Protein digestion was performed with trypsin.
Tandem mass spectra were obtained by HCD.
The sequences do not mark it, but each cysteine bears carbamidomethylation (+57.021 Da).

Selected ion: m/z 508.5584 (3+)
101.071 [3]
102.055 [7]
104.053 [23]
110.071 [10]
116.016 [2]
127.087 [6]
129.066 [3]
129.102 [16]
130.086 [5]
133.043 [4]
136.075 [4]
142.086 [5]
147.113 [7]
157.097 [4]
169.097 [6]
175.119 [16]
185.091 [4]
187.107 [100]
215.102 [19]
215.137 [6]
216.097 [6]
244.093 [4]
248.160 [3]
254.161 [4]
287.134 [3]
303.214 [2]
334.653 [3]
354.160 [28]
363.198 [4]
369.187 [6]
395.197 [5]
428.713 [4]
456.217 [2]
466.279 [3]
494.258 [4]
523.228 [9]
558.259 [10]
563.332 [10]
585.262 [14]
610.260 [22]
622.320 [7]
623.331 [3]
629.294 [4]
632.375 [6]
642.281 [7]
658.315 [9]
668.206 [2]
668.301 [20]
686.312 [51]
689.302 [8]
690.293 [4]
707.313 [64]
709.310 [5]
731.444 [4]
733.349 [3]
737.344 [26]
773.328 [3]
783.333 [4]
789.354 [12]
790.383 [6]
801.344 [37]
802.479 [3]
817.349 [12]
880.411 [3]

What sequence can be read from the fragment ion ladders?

The precursor sits at m/z 508.5584 with charge 3+, so the neutral mass is 1522.653 Da.

y ladder, starting at 19.018 for water plus a proton, read from the C-terminus:
y1 175.119: +156.101 = R
y3 363.198: +188.079 = a mass that would fit G + M, or S + T
y4 523.228: +160.030 = C(+57.02)
y5 610.260: +87.032 = S
y6 707.313: +97.053 = P
Intact peptide (MH+) less the final y ion: 816.35 = a stretch of undetermined residues

Start at 1.007 (a proton) and follow the b series from the N-terminus:
b2 254.161: +253.154 = a mass that would fit P + R
b3 369.187: +115.026 = D
b4 456.217: +87.030 = S
b5 585.262: +129.045 = E
b6 686.312: +101.050 = T
b7 817.349: +131.037 = M

From these steps alone: {253.154}DSETMPSC{188.079}R.

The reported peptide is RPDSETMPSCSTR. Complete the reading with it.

RP accounts for the 253.154 gap (calc. 253.154).
ST accounts for the 188.079 gap (calc. 188.080).
Peptide mass: 1522.650 Da (calculated).

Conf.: secure
Assigned peaks:
y1 +R: 175.119
y3 +ST: 363.198
y4 +C: 523.228
y5 +S: 610.260
y6 +P: 707.313
y6^2+: 354.160
b2 +RP: 254.161
b3 +D: 369.187
b4 +S: 456.217
b5 +E: 585.262
b6 +T: 686.312
b7 +M: 817.349
y6-H2O: 689.302
y6-NH3: 690.293
b6-H2O: 668.301
b6-H2O^2+: 334.653
a6: 658.315
a7: 789.354
internal-PS-CO: 157.097
internal-PS: 185.091
imm. E: 102.055
imm. M: 104.053
imm. C(cam): 133.043